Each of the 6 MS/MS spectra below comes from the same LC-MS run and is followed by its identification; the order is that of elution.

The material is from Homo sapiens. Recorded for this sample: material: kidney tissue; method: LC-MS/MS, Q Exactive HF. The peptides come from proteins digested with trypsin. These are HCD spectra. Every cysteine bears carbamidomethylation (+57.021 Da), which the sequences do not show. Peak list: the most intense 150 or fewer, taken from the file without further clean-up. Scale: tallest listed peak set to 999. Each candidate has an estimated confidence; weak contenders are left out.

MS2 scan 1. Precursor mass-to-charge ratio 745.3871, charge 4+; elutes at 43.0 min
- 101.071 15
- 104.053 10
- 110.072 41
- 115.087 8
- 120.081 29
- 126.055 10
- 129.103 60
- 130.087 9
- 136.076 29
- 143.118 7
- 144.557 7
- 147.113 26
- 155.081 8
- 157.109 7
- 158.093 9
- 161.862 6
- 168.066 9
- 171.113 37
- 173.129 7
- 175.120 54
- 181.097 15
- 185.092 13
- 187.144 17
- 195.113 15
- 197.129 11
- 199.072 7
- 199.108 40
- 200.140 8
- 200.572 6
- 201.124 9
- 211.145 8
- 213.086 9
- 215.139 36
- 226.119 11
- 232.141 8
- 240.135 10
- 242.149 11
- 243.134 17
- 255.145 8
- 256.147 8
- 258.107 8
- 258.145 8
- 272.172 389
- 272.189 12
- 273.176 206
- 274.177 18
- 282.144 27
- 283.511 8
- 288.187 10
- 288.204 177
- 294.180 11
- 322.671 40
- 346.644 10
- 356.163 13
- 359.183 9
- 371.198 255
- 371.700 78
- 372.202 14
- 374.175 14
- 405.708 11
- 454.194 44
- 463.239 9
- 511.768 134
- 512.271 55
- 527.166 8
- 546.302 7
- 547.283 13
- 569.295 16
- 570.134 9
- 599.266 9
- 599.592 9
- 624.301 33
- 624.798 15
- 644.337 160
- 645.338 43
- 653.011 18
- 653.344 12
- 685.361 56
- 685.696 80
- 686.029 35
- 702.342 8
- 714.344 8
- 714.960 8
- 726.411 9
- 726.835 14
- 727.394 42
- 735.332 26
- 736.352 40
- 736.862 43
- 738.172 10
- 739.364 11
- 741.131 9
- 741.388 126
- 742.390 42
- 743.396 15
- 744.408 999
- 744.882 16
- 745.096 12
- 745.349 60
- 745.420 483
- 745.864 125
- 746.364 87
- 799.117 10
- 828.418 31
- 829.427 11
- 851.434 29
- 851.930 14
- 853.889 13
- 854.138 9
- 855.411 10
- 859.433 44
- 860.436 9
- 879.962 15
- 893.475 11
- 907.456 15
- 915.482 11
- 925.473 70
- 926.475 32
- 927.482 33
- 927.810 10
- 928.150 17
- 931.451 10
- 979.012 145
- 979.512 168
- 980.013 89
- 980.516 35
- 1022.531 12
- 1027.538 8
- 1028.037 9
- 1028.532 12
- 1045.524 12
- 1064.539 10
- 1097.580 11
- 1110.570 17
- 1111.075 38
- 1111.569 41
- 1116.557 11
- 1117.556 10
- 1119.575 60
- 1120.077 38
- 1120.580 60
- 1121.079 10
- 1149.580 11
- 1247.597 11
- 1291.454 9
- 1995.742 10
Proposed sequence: PTLQEGPGLQQKPRPEAEPPSPPSGDLR
Posterior probability: 99%
Alternative assignments: none close
Assignments: imm(Q) at 101.071; int. GP at 155.081; y(1)-H2O at 157.109; y(1)-NH3 at 158.093; a(2) at 171.113; y(1) at 175.120; b(2)-H2O at 181.097; int. PS at 185.092; int. TL-CO at 187.144; int. PP at 195.113; int. TL-H2O at 197.129; b(2) at 199.108; int. TL at 215.139; int. LQ at 242.149; int. QE at 258.107; int. PPS at 282.144; y(2) at 288.204; b(3)-H2O at 294.180; y(6)++ at 322.671; y(7)++ at 371.198; y(7)++ iso1 at 371.700; y(7)++ iso2 at 372.202; y(8)-H2O++ at 405.708; int. PPSGD at 454.194; y(9)++ at 463.239; y(10)++ at 511.768; y(10)++ iso1 at 512.271; y(5) at 547.283; b(5) at 569.295; y(6) at 644.337; y(6) iso1 at 645.338; b(18)+++ at 653.011; b(18)+++ iso1 at 653.344; b(19)+++ at 685.361; b(19)+++ iso1 at 685.696; b(19)+++ iso2 at 686.029; p-NH3++++ at 741.131; y(7) at 741.388; y(7) iso1 at 742.390; y(7) iso2 at 743.396; y(8) at 828.418; y(8) iso1 at 829.427; y(16)++ at 851.434; y(16)++ iso1 at 851.930; b(25)+++ at 859.433; b(9) at 893.475; y(9)-H2O at 907.456; y(17)++ at 915.482; y(9) at 925.473; y(9) iso1 at 926.475; y(26)+++ at 927.482; y(26)+++ iso1 at 927.810; y(26)+++ iso2 at 928.150; b(18)++ at 979.012; b(18)++ iso1 at 979.512; b(18)++ iso2 at 980.013; b(18)++ iso3 at 980.516; y(10) at 1022.531; b(19)++ at 1027.538; b(19)++ iso1 at 1028.037; b(19)++ iso2 at 1028.532; b(21)-H2O++ at 1110.570; b(21)-NH3++ at 1111.075; b(21)-NH3++ iso1 at 1111.569; b(21)++ at 1119.575; b(21)++ iso1 at 1120.077; b(21)++ iso2 at 1120.580; b(21)++ iso3 at 1121.079; b(11) at 1149.580

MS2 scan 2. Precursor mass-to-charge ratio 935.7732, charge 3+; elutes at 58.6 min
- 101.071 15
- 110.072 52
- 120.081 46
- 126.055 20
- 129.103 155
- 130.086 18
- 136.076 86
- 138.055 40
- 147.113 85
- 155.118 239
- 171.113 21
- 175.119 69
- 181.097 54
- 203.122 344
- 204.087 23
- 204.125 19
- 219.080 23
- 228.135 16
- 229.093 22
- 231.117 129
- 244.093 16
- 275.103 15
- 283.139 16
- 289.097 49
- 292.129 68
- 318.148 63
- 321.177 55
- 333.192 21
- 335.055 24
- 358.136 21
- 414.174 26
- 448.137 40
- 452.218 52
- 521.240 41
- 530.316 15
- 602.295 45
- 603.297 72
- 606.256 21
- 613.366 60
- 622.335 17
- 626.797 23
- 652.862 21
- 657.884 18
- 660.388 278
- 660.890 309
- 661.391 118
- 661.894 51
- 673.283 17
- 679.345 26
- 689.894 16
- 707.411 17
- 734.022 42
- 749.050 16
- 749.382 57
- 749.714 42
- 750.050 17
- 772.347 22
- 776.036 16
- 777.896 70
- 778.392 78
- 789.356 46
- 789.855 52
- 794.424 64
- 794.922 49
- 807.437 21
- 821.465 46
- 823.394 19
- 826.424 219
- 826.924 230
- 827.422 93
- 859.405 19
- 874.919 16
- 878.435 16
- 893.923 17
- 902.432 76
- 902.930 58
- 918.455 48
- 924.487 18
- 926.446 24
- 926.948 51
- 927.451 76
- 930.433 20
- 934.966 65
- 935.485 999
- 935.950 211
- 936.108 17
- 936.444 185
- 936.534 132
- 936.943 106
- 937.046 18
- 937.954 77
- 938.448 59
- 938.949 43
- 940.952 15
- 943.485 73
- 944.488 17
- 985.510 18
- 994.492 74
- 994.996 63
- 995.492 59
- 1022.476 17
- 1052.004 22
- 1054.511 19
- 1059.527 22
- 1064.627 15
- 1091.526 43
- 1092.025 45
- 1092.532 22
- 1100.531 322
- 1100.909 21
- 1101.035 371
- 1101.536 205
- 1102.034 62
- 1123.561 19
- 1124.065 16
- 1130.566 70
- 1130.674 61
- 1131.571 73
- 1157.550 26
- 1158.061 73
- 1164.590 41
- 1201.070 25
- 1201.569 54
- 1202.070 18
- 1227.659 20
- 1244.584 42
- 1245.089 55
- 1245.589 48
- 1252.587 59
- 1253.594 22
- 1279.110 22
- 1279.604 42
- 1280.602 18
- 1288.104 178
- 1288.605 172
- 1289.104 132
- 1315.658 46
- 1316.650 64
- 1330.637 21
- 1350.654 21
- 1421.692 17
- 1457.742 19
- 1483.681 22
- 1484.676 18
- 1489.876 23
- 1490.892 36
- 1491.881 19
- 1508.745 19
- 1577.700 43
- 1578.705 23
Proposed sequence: VMSSSNPDLAGTHSAADEEVKNIMSSK
Posterior probability: 99%
Alternative assignments: none close
Assignments: imm(H) at 110.072; y(1)-H2O at 129.103; y(1)-NH3 at 130.086; y(1) at 147.113; a(2) at 203.122; a(2) iso1 at 204.125; b(2) at 231.117; b(3) at 318.148; y(3) at 321.177; y(4) at 452.218; b(6) at 606.256; y(6) at 679.345; y(7) at 807.437; y(15)++ at 823.394; y(17)-NH3++ at 893.923; y(17)++ at 902.432; y(17)++ iso1 at 902.930; y(19)++ at 994.492; y(19)++ iso1 at 994.996; y(19)++ iso2 at 995.492; y(20)++ at 1052.004; y(21)-H2O++ at 1091.526; y(21)-H2O++ iso1 at 1092.025; y(21)-H2O++ iso2 at 1092.532; y(21)++ at 1100.531; y(21)++ iso1 at 1101.035; y(21)++ iso2 at 1101.536; y(21)++ iso3 at 1102.034; y(22)++ at 1157.550; y(10) at 1164.590; y(23)++ at 1201.070; y(23)++ iso1 at 1201.569; y(23)++ iso2 at 1202.070; y(24)++ at 1244.584; y(24)++ iso1 at 1245.089; y(24)++ iso2 at 1245.589; y(25)++ at 1288.104; y(25)++ iso1 at 1288.605; y(25)++ iso2 at 1289.104; y(12) at 1350.654; y(13) at 1421.692

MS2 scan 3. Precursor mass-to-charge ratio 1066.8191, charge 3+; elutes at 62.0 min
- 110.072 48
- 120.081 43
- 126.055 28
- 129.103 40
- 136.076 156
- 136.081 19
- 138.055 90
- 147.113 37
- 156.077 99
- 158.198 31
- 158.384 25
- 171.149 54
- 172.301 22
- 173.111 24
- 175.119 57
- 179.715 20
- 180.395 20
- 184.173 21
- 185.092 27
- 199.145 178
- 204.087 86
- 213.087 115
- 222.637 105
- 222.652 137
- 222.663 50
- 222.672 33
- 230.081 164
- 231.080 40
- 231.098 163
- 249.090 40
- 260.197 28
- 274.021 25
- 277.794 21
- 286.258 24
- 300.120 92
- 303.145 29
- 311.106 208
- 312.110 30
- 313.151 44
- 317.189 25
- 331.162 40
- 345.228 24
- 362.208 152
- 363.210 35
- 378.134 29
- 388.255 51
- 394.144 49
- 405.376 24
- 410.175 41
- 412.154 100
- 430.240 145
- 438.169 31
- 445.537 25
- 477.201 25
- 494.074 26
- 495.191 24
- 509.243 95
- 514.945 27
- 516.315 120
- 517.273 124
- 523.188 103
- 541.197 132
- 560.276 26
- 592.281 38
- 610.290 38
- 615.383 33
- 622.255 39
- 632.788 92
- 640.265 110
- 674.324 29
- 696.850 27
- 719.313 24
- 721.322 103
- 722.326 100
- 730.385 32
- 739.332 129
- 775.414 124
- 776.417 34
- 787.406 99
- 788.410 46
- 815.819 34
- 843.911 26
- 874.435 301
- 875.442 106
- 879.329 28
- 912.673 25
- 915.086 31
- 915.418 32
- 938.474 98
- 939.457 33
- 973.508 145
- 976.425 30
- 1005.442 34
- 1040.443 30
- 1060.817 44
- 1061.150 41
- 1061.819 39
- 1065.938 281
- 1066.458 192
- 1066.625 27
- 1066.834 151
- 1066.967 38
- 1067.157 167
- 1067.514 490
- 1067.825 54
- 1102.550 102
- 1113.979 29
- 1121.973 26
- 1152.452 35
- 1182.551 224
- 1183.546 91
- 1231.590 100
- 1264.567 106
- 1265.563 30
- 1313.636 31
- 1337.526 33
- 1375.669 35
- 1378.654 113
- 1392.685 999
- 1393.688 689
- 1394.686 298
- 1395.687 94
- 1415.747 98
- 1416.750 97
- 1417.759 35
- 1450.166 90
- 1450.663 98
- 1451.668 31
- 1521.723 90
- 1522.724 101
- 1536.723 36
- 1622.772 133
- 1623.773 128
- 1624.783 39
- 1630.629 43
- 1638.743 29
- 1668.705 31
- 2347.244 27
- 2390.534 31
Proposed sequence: PDSPGSGNARPNNPDWGTFEEVSGNVSPGTR
Posterior probability: 90%
Alternative assignments: none close
Assignments: imm(F) at 120.081; y(1) at 175.119; a(2) at 185.092; b(2) at 213.087; b(3) at 300.120; y(4) at 430.240; y(5) at 517.273; b(13)++ at 632.788; y(7) at 730.385; y(8) at 787.406; y(8) iso1 at 788.410; y(9) at 874.435; y(9) iso1 at 875.442; y(10) at 973.508; b(20)-NH3++ at 1040.443; p-H2O+++ at 1060.817; p-H2O+++ iso1 at 1061.150; y(11) at 1102.550; y(12) at 1231.590; b(13) at 1264.567; b(13) iso1 at 1265.563; y(13) at 1378.654; y(28)++ at 1450.166; y(28)++ iso1 at 1450.663; y(15) at 1536.723

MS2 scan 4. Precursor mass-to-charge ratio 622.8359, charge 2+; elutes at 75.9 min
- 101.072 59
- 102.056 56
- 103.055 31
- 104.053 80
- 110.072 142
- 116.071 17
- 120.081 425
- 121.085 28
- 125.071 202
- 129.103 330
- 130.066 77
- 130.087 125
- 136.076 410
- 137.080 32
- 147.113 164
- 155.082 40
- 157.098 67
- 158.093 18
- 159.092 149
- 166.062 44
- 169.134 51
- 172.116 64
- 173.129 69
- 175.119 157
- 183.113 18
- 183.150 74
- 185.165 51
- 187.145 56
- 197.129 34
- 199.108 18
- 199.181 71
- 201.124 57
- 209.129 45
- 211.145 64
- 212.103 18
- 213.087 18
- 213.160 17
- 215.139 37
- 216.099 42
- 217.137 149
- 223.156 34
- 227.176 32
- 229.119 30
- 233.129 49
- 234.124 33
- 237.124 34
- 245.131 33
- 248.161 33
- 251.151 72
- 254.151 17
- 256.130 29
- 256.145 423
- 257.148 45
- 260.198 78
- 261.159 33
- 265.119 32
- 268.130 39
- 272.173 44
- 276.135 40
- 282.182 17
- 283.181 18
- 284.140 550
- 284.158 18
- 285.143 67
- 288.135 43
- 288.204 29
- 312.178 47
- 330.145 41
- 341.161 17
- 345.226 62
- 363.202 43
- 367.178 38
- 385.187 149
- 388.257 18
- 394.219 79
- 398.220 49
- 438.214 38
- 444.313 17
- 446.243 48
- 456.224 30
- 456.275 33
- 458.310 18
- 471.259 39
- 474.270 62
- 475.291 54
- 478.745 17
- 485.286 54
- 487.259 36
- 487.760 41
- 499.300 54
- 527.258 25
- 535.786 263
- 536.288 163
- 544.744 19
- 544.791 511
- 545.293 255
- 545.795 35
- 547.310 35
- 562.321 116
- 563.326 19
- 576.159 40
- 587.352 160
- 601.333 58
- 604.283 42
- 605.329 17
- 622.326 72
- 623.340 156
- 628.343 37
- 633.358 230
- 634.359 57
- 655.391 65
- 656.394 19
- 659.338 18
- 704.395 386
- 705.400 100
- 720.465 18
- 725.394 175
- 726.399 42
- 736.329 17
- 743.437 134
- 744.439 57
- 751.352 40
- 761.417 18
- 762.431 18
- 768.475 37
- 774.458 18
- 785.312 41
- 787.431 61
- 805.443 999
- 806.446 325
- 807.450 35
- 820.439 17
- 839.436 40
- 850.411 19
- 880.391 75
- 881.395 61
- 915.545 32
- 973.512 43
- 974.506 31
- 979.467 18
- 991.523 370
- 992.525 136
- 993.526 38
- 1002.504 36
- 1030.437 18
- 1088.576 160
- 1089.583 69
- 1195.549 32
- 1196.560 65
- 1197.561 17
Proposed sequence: [+43.0058]-IPWTAASSQLK
Posterior probability: 99%
Alternative assignments: none close
Assignments: imm(Q) at 101.072; a(1) at 129.103; y(1)-NH3 at 130.087; y(1) at 147.113; b(1) at 157.098; imm(W) at 159.092; int. SQ at 216.099; b(2) at 254.151; int. PW-CO at 256.145; int. PW-CO iso1 at 257.148; y(2) at 260.198; int. PW at 284.140; int. PW iso1 at 285.143; int. WT at 288.135; int. PWT-H2O at 367.178; int. PWT at 385.187; y(3) at 388.257; y(8)-H2O++ at 394.219; int. PWTA at 456.224; y(4) at 475.291; y(9)-H2O++ at 487.259; y(9)-H2O++ iso1 at 487.760; y(10)-H2O++ at 535.786; y(10)-H2O++ iso1 at 536.288; y(10)++ at 544.791; y(10)++ iso1 at 545.293; y(10)++ iso2 at 545.795; y(5) at 562.321; y(5) iso1 at 563.326; y(6) at 633.358; y(6) iso1 at 634.359; y(7) at 704.395; y(7) iso1 at 705.400; y(8)-H2O at 787.431; y(8) at 805.443; y(8) iso1 at 806.446; y(8) iso2 at 807.450; y(9)-H2O at 973.512; y(9) at 991.523; y(9) iso1 at 992.525; y(9) iso2 at 993.526; y(10) at 1088.576; y(10) iso1 at 1089.583

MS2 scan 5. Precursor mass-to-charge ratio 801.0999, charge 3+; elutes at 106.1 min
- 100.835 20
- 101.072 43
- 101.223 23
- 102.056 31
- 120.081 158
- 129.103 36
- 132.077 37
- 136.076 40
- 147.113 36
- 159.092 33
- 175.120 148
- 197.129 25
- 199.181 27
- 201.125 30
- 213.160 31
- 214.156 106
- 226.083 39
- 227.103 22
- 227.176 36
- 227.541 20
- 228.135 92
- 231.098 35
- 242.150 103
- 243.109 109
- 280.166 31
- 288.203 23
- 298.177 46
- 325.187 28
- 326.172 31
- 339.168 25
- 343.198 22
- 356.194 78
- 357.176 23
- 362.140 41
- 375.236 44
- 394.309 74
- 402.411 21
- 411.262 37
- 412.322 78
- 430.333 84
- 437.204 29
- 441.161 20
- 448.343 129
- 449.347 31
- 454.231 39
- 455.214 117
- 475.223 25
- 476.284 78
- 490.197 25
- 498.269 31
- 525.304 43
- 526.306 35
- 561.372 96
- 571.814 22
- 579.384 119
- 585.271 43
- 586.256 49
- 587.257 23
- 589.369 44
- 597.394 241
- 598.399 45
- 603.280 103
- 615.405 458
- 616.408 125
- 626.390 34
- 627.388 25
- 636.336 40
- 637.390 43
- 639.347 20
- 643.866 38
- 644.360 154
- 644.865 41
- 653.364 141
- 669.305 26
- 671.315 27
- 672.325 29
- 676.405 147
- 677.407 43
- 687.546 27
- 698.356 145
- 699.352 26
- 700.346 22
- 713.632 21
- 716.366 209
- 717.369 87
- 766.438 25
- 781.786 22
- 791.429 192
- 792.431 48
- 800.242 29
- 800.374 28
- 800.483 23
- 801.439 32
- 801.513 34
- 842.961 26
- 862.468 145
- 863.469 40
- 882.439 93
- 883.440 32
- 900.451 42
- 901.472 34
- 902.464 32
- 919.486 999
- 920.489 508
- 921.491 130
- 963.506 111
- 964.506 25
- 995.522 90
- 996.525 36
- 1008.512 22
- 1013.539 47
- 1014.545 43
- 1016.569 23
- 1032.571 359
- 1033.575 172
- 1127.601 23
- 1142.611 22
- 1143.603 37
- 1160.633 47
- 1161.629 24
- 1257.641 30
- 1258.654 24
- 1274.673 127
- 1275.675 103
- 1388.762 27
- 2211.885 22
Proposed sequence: QLTEMLPSILNQLGADSLTSLR with an M+1 precursor
Posterior probability: 90%
Alternative assignments: none close
Assignments: a(1) at 101.072; imm(E) at 102.056; y(1) at 175.120; int. IL-CO at 199.181; int. SI at 201.125; a(2) at 214.156; int. IL at 227.176; int. LN at 228.135; int. TE at 231.098; b(2) at 242.150; int. NQ at 243.109; int. LPS-H2O at 280.166; y(2) at 288.203; int. LPS at 298.177; b(3)-H2O at 325.187; b(3)-NH3 at 326.172; b(3) at 343.198; int. LNQ at 356.194; int. LGAD at 357.176; int. TEM at 362.140; y(3) at 375.236; int. LPSI at 411.262; b(4)-H2O at 454.231; b(4)-NH3 at 455.214; int. LTEM at 475.223; y(4) at 476.284; int. PSILN at 525.304; int. PSILN iso1 at 526.306; y(11)-H2O++ at 571.814; b(5)-H2O at 585.271; b(5)-NH3 at 586.256; b(5)-NH3 iso1 at 587.257; y(5) at 589.369; b(5) at 603.280; int. PSILNQ at 653.364; y(6) at 676.405; y(6) iso1 at 677.407; b(6)-H2O at 698.356; b(6) at 716.366; b(6) iso1 at 717.369; y(7) at 791.429; y(7) iso1 at 792.431; y(16)++ at 842.961; y(8) at 862.468; y(8) iso1 at 863.469; b(8)-H2O at 882.439; b(8)-H2O iso1 at 883.440; b(8) at 900.451; y(9)-H2O at 901.472; y(9)-NH3 at 902.464; y(9) at 919.486; y(9) iso1 at 920.489; y(9) iso2 at 921.491; b(9)-H2O at 995.522; b(9)-H2O iso1 at 996.525; b(9) at 1013.539; b(9) iso1 at 1014.545; y(10) at 1032.571; y(10) iso1 at 1033.575; y(21)-H2O++ at 1127.601; y(11)-H2O at 1142.611; y(11)-NH3 at 1143.603; y(11) at 1160.633; y(11) iso1 at 1161.629; y(12)-NH3 at 1257.641; y(12)-NH3 iso1 at 1258.654; y(12) at 1274.673; y(12) iso1 at 1275.675

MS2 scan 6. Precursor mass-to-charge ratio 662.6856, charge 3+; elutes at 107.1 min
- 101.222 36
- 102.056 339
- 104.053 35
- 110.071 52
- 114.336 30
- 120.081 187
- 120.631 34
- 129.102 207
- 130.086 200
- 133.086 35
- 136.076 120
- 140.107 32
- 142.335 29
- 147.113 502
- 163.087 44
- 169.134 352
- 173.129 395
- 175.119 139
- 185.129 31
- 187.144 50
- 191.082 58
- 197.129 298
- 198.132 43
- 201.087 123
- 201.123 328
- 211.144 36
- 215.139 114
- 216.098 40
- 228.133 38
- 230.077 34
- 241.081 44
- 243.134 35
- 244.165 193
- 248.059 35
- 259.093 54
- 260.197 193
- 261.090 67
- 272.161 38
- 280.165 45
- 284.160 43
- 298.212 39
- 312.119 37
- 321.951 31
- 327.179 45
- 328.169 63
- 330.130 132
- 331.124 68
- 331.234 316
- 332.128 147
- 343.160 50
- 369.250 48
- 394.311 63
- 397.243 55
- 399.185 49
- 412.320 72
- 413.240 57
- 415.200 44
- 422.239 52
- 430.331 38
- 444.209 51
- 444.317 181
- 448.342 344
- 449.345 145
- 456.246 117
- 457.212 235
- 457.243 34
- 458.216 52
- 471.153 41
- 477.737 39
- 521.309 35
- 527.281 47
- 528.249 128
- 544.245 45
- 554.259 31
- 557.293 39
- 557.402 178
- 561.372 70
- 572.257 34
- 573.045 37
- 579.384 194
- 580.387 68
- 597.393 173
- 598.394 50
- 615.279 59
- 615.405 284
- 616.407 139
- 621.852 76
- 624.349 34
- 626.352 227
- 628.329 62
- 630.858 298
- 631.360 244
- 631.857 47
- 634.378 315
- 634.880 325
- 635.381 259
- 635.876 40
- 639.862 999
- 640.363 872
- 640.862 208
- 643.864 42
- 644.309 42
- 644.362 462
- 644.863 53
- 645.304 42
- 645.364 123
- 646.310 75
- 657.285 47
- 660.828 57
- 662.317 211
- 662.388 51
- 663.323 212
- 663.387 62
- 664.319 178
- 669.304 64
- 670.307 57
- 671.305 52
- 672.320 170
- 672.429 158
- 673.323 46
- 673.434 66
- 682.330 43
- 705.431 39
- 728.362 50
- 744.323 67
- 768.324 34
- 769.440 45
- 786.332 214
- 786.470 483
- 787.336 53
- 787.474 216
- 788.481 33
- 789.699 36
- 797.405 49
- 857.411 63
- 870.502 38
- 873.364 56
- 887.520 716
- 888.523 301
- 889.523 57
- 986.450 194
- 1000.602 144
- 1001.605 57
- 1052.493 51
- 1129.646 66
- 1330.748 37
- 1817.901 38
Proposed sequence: ISPVMEAEELTNDILAIK
Posterior probability: 99%
Alternative assignments: none close
Assignments: imm(E) at 102.056; imm(M) at 104.053; y(1)-H2O at 129.102; y(1)-NH3 at 130.086; y(1) at 147.113; a(2) at 173.129; b(2) at 201.123; y(2) at 260.197; b(3)-H2O at 280.165; int. SPV at 284.160; int. ILA at 298.212; int. EAE-H2O at 312.119; int. PVM at 328.169; int. EAE at 330.130; int. TND at 331.124; y(3) at 331.234; int. MEA at 332.128; int. NDI at 343.160; a(4) at 369.250; b(4) at 397.243; int. DILA at 413.240; int. SPVM at 415.200; int. LTND at 444.209; y(4) at 444.317; int. NDIL at 456.246; int. PVME at 457.212; int. PVME iso1 at 458.216; int. PVMEA at 528.249; y(5) at 557.402; y(6) at 672.429; y(6) iso1 at 673.434; b(7) at 728.362; y(7)-NH3 at 769.440; y(7) at 786.470; y(7) iso1 at 787.474; y(7) iso2 at 788.481; b(8) at 857.411; y(8) at 887.520; y(8) iso1 at 888.523; y(8) iso2 at 889.523; b(9) at 986.450; y(9) at 1000.602; y(9) iso1 at 1001.605; y(10) at 1129.646